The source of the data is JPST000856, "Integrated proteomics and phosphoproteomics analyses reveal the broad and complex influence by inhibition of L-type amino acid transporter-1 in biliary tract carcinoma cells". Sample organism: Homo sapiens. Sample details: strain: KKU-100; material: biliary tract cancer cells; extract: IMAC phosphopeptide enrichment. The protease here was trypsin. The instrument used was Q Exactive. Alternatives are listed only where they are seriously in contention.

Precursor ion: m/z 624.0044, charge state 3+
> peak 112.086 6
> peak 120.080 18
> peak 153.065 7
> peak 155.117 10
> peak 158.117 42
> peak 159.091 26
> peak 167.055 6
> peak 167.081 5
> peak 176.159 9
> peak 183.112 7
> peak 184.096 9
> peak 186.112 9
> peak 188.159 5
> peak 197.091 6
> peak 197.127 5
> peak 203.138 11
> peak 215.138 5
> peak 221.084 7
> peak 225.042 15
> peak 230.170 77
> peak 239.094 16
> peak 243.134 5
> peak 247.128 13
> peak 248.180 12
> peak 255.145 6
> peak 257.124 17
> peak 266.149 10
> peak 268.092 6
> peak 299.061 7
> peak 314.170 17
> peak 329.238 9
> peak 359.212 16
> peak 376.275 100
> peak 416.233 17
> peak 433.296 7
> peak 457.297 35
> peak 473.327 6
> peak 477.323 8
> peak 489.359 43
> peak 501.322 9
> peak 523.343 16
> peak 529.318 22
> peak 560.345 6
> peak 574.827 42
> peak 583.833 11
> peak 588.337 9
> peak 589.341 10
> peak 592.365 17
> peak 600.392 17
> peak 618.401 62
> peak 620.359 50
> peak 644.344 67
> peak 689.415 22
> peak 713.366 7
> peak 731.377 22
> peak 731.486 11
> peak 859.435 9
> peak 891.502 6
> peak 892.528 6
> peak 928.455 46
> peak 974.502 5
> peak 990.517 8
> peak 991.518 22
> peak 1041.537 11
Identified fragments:
y1+ +K[TMT6plex] 376.275
y2+ +L 489.359
y3+ +E 618.401
y4+ +I 731.486
b1+ +[TMT6plex]-E 359.212
b2+ +G 416.233
b3+ +I 529.318
b4+ +D 644.344
b5+ +S 731.377
b6+ +Q 859.435
y3-H2O+ 600.392
y6-H3PO4++ 457.297
b5-H2O+ 713.366
b7-H3PO4+ 928.455
b8-H3PO4+ 1041.537
a3+ 501.322
internal IE-CO 215.138
internal IE 243.134
intact tag 230.170
Best hit: [TMT6plex]-EGIDSQS[Phospho]LIELK[TMT6plex]
Conf.: 0.99
Chemical formula: C73[13C]8H139N16[15N]2O29P | Precursor error: +0.6 ppm | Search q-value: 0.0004 | Measured neutral mass: 1868.991 Da